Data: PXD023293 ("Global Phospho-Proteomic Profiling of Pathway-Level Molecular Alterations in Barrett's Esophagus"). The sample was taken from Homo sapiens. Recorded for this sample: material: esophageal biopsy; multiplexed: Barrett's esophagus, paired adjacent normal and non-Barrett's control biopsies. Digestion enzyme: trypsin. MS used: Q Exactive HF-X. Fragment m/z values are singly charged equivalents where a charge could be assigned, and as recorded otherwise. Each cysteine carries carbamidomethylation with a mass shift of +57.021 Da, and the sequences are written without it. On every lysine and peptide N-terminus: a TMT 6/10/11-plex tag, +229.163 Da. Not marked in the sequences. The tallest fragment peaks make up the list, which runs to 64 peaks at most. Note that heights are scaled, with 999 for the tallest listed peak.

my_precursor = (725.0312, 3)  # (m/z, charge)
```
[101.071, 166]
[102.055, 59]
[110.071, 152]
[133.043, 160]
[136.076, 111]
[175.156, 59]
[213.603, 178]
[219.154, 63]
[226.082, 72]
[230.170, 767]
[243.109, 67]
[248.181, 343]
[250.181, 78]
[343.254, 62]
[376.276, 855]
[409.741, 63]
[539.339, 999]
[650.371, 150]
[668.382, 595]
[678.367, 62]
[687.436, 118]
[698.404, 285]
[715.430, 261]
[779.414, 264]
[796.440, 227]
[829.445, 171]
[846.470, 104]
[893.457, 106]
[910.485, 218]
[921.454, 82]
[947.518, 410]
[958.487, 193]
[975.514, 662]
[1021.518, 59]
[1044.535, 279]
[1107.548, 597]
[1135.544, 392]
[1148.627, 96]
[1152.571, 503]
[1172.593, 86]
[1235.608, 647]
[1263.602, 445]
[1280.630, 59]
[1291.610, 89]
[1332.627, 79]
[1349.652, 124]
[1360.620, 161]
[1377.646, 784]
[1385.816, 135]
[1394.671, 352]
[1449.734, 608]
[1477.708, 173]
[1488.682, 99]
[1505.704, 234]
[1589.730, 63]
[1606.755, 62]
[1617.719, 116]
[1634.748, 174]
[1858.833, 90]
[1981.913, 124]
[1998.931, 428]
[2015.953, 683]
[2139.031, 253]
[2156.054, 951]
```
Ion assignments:
376.276 → y1 +K
539.339 → y2 +Y
668.382 → y3 +E
796.440 → y4 +Q
910.485 → y5 +N
343.254 → b1 +L
250.181 → b2 2+ +R
715.430 → b4 +SE
846.470 → b5 +M
975.514 → b6 +E
1135.544 → b7 +C
1263.602 → b8 +Q
1377.646 → b9 +N
1505.704 → b10 +Q
1634.748 → b11 +E
650.371 → y3-H2O
779.414 → y4-NH3
893.457 → y5-NH3
1021.518 → y6-NH3
698.404 → b4-NH3
829.445 → b5-NH3
958.487 → b6-NH3
1360.620 → b9-NH3
1488.682 → b10-NH3
1617.719 → b11-NH3
687.436 → a4
947.518 → a6
1107.548 → a7
1235.608 → a8
1349.652 → a9
1477.708 → a10
1606.755 → a11
243.109 → internal QN
101.071 → immonium Q
102.055 → immonium E
133.043 → immonium C(cam)
136.076 → immonium Y
230.170 → tag ion
Peptide call: LRSEMECQNQEYK
ID confidence: 99%
Runners-up: none in contention
Mods: only the fixed ones
Calculated mass: 2172.0709 Da
Backbone bonds with an ion: 11 of 12
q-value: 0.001
Organism: Homo sapiens
Peptide ends: one end was not made by the enzyme